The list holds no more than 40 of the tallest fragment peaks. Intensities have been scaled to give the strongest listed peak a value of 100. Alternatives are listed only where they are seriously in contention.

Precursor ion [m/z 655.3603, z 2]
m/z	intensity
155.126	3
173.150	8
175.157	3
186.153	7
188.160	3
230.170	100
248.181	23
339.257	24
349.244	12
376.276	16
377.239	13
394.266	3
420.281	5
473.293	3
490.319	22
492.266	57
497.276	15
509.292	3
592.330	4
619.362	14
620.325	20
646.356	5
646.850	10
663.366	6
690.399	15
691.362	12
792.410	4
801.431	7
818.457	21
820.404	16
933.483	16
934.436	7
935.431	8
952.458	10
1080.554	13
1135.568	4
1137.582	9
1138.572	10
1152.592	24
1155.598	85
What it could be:
#1 [TMT6plex]-FDQAENK[TMT6plex] 0.99
Modified residues: a TMT 6/10/11-plex tag on the N-terminus and a TMT 6/10/11-plex tag on K7
Share of listed intensity explained: 58%
Observed mass: 1308.706 Da
Assignments: 230.170 = whole tag; 349.244 = a1; 376.276 = y1; 377.239 = b1; 473.293 = y2-NH3; 490.319 = y2; 492.266 = b2; 592.330 = a3; 619.362 = y3; 620.325 = b3; 646.356 = precursor-H2O 2+; 646.850 = precursor-NH3 2+; 663.366 = a4; 690.399 = y4; 691.362 = b4; 792.410 = a5; 801.431 = y5-NH3; 818.457 = y5; 820.404 = b5; 933.483 = y6

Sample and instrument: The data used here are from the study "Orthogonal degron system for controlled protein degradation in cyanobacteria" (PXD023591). The sample comes from Synechococcus elongatus PCC 7942 = FACHB-805. Conditions of this sample: strain: PCC 7942; method: TMT labelling, nanoLC-MS/MS Q Exactive HF-X, HCD DDA; mixed conditions: uninduced, 2 h induced, 4 h induced degron system (3 replicates each). Digestion enzyme: trypsin.